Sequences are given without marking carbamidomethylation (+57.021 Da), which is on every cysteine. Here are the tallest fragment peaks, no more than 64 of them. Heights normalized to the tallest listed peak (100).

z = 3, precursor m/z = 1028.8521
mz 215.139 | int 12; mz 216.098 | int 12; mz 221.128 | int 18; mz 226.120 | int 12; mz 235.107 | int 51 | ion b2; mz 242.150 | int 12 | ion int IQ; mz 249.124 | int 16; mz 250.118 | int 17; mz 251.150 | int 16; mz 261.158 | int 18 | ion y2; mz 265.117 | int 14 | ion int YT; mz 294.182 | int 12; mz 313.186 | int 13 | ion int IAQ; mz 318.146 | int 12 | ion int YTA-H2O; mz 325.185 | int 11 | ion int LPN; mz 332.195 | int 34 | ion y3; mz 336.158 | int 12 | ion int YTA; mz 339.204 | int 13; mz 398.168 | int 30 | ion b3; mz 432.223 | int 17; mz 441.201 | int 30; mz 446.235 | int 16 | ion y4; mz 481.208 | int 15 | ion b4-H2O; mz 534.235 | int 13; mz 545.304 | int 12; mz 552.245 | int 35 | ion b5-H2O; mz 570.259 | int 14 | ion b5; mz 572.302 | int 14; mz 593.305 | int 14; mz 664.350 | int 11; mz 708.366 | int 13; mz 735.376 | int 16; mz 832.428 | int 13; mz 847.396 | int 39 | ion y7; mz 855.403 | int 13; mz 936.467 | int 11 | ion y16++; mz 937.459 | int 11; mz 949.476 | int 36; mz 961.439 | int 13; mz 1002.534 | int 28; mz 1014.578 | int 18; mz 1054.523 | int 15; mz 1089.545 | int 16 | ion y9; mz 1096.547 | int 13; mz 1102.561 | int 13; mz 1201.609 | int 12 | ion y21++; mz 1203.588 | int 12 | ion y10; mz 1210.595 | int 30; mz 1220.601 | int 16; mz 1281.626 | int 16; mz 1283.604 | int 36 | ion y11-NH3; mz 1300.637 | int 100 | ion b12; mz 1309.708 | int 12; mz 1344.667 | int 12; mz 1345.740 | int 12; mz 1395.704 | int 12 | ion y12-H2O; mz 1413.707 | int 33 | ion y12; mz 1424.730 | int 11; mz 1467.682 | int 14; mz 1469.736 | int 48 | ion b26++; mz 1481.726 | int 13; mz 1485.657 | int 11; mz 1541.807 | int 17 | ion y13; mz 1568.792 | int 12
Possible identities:
  SFYTAIAQAFLSNEKLPNLECIQNANK | 0.99
Modifications: only the fixed ones
Formula: C137H214N36O43S
Precursor error: -1.3 ppm
Matched intensity: 51%
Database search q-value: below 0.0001
Species: Homo sapiens
Residues whose order the peaks leave open: S1-F2, T4-A5, A7-L11, N13-E14, L16-P17, L19-E20, C21-Q23

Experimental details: Material from Homo sapiens was analysed. Digest: trypsin. Fragmentation was carried out by HCD, with Q Exactive as the instrument.